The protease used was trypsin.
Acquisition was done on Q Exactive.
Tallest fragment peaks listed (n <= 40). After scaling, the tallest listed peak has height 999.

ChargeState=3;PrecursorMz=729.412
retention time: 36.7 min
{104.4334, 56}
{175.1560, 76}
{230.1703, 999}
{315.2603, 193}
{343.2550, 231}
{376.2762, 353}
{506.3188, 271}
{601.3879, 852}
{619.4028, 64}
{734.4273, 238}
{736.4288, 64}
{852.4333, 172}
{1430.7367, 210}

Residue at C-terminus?
Lysine, written K.

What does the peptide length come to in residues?
Number of residues: 12.

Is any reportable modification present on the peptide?
Yes, record a TMT 6/10/11-plex tag on the N-terminus, a TMT 6/10/11-plex tag on K8 and a TMT 6/10/11-plex tag on K12.

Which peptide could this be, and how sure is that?
[TMT6plex]-LYIDSYEK[TMT6plex]DPQK[TMT6plex]
Match probability: 0.99
Close rivals: none

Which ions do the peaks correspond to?
y1 376.2762
y3 601.3879
b1 343.2550
b2 506.3188
b3 619.4028
b4 734.4273
a1 315.2603
intact tag 230.1703

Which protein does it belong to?
Phosphoglucomutase-1 (pgm1, Q7SXW7), residues 515 to 526.

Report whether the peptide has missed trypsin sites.
After K8; 1 in total.